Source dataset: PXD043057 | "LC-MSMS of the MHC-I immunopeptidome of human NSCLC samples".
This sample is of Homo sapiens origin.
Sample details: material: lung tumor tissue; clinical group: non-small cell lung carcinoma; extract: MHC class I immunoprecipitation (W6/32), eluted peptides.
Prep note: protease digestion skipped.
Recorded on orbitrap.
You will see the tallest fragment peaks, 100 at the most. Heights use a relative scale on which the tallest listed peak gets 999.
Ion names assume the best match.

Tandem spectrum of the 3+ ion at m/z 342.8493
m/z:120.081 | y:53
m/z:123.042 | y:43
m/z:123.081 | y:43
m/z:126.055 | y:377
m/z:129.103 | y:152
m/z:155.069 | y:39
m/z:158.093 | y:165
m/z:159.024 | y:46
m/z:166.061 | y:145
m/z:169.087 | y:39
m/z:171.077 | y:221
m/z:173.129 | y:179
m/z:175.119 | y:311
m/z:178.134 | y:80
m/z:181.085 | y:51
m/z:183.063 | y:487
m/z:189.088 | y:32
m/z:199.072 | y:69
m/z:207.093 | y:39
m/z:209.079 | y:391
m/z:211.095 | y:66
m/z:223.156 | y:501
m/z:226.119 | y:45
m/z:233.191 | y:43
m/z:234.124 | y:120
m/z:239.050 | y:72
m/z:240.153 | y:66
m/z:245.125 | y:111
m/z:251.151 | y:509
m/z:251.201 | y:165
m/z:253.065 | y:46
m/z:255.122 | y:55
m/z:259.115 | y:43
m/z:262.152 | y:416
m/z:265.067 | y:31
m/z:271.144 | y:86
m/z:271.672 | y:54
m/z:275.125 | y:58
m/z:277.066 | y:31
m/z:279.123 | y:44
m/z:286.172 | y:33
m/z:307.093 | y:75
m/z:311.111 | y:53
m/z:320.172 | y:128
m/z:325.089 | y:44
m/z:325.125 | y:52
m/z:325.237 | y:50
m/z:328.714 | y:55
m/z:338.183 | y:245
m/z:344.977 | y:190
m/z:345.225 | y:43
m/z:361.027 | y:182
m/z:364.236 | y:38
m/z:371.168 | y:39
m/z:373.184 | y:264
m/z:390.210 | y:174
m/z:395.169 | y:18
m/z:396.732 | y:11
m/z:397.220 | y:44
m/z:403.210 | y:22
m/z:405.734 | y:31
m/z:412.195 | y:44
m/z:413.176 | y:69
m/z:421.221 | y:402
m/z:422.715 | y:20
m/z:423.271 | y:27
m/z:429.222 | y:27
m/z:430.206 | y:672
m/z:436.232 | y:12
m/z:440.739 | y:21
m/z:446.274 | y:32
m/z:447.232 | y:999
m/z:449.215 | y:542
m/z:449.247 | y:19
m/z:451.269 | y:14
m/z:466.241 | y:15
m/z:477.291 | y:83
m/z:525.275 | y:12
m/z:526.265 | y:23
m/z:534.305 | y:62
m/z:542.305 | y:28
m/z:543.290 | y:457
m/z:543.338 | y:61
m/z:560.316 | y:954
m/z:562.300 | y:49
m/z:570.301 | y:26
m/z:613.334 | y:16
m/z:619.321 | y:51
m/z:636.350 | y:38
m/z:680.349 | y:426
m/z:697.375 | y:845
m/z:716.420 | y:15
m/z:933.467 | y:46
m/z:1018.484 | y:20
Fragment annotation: {"175.12": "y1", "262.15": "y2", "390.21": "y3", "447.23": "y4", "560.32": "y5", "697.38": "y6", "405.73": "y7^2+", "449.25": "y8^2+", "158.09": "y1-NH3", "245.13": "y2-NH3", "373.18": "y3-NH3", "429.22": "y4-H2O", "430.21": "y4-NH3", "542.31": "y5-H2O", "543.29": "y5-NH3", "680.35": "y6-NH3", "396.73": "y7-H2O^2+", "397.22": "y7-NH3^2+", "440.74": "y8-NH3^2+", "199.07": "b2-H2O", "449.22": "b4-H2O", "562.30": "b5-H2O", "619.32": "b6-H2O", "189.09": "a2", "223.16": "int LH-CO", "251.15": "int LH", "320.17": "int SLH-H2O", "338.18": "int SLH", "364.24": "int LHI", "436.23": "int HIGQ", "451.27": "int SLHI"}
Candidates, best first:
#1 ESLHIGQSR (prob. 99%)
Modifications: none
Chemical formula: C42H71N15O15
Monoisotopic mass: 1025.5254 Da
Mass error: +0.6 ppm
Intensity explained: 61%
Bonds covered: 8 of 8
Protein match: TATA element modulatory factor (TMF1, P82094)
Observed mass: 1025.526 Da